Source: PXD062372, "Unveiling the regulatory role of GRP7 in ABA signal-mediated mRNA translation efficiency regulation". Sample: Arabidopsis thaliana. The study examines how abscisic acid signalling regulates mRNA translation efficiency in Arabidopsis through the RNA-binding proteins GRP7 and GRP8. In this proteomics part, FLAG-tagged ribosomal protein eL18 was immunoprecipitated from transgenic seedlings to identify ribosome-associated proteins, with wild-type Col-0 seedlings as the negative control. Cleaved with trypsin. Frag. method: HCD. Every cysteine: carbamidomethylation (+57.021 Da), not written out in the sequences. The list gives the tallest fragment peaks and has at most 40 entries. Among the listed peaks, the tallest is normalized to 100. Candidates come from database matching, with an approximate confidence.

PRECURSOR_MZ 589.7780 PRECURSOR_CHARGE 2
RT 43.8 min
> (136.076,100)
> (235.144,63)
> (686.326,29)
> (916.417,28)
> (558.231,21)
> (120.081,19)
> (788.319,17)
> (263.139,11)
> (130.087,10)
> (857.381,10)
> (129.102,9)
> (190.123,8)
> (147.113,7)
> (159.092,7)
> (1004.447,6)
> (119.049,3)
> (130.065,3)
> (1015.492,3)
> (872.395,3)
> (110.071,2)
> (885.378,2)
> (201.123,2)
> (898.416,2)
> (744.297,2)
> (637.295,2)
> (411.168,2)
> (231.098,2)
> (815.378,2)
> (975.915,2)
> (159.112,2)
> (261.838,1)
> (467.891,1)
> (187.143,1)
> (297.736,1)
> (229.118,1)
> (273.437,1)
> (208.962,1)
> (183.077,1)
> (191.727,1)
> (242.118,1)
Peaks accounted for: imm. F = 120.081, y1-H2O = 129.102, y1-NH3 = 130.087, imm. Y = 136.076, y1 = 147.113, imm. W = 159.092, internal-VT = 201.123, a2 = 235.144, b2 = 263.139, y6 = 815.378, a7 = 857.381, b7 = 885.378, y7-H2O = 898.416, y7 = 916.417, y8 = 1015.492
ID: YVTEPSWFK with a sodium ion in place of a proton (+21.982 Da) (unlocalised)
Probability correct: 0.90